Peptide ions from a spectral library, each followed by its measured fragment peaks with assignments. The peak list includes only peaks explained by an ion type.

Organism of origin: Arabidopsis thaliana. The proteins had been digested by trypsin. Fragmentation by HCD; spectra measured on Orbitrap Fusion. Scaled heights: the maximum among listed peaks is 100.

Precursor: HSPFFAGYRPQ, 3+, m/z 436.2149
101.071;1 = imm(Q)
110.071;17 = imm(H)
112.087;2 = imm(R-NH3)
120.081;100 = imm(F)
129.066;2 = y1-H2O
136.076;10 = imm(Y)
147.076;3 = y1
185.092;1 = int. SP
191.118;2 = int. FA-CO
193.097;7 = int. GY-CO
197.103;4 = a2
207.087;2 = b2-H2O
217.133;4 = int. PF-CO
219.114;1 = int. FA
221.091;2 = int. GY
225.098;42 = b2
227.103;2 = y2-NH3
244.129;29 = y2
245.129;8 = int. PF
254.161;2 = int. RP
282.151;1 = y4^2
304.140;3 = b3-H2O
314.149;2 = int. SPF-H2O
320.172;2 = int. YR
322.150;4 = b3
332.160;4 = int. SPF
377.193;13 = int. GYR
383.203;5 = y3-NH3
392.197;3 = int. PFF
400.230;12 = y3
441.224;10 = a4
448.229;7 = int. AGYR
451.209;9 = b4-H2O
469.218;52 = b4
474.245;2 = int. GYRP
479.226;1 = int. SPFF
546.267;1 = y4-NH3
563.293;21 = y4
588.291;7 = a5
598.276;14 = b5-H2O
603.288;4 = y5-NH3
616.286;17 = b5
620.314;90 = y5
669.310;1 = b6-H2O
674.324;2 = y6-NH3
691.350;48 = y6
838.418;4 = y7
Estimated confidence: near certain, 99%